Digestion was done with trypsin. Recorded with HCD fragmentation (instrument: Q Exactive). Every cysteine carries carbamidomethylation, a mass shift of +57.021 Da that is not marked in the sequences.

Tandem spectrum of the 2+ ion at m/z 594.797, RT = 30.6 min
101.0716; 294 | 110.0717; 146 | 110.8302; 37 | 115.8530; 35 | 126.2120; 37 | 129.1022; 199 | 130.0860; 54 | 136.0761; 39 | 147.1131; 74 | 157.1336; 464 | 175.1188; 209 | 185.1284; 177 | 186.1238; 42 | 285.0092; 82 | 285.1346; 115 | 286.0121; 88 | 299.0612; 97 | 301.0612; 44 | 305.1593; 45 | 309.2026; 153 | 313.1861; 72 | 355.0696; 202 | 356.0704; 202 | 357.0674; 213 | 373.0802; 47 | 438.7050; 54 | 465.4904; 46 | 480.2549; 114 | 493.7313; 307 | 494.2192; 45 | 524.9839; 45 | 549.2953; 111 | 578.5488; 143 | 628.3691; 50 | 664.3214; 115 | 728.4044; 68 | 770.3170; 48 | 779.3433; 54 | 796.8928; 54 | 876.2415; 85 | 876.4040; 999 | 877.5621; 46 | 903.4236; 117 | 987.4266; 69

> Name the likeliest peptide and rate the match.
ALQPDDSTVSR
ID confidence: 99%

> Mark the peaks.
101.0716 -> immonium Q, 157.1336 -> a2, 175.1188 -> y1, 185.1284 -> b2, 313.1861 -> b3, 438.7050 -> y8 2+, 493.7313 -> y9-H2O 2+, 494.2192 -> y9-NH3 2+, 549.2953 -> y5, 664.3214 -> y6, 779.3433 -> y7, 876.4040 -> y8, 987.4266 -> y9-NH3